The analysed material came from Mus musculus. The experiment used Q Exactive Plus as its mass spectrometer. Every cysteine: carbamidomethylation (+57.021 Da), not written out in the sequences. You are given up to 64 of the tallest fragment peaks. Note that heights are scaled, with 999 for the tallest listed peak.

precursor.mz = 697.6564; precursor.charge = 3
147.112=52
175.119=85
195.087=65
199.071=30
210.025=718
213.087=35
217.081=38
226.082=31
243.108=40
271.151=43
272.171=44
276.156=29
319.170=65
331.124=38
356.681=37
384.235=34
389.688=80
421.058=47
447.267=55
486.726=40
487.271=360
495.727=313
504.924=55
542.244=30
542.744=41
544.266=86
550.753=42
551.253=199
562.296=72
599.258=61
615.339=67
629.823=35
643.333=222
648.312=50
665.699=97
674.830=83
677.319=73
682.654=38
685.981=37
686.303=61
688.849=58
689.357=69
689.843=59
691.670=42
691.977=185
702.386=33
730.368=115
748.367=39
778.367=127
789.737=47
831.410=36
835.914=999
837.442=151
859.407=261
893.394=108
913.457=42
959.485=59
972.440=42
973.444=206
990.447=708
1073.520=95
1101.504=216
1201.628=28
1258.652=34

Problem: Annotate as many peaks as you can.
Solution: [(175.12, "y1 +R"), (319.17, "y3 +SG"), (447.27, "y4 +K"), (562.30, "y5 +D"), (677.32, "y6 +D"), (778.37, "y7 +T"), (389.69, "y7 2+"), (893.39, "y8 +D"), (990.45, "y9 +P"), (495.73, "y9 2+"), (271.15, "b2 +NR"), (384.24, "b3 +L"), (544.27, "b4 +C"), (643.33, "b5 +V"), (730.37, "b6 +S"), (859.41, "b7 +E"), (973.44, "b8 +N"), (1101.50, "b9 +Q"), (551.25, "b9 2+"), (972.44, "y9-H2O"), (486.73, "y9-H2O 2+"), (550.75, "y10-H2O 2+"), (356.68, "b6-H2O 2+"), (542.74, "b9-NH3 2+"), (615.34, "a5"), (831.41, "a7"), (1073.52, "a9"), (691.98, "precursor-NH3 3+"), (199.07, "internal SE-H2O"), (213.09, "internal PD"), (217.08, "internal SE"), (243.11, "internal NQ"), (331.12, "internal SEN")]

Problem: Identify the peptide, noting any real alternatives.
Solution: NRLCVSENQPDTDDKSGR - 99%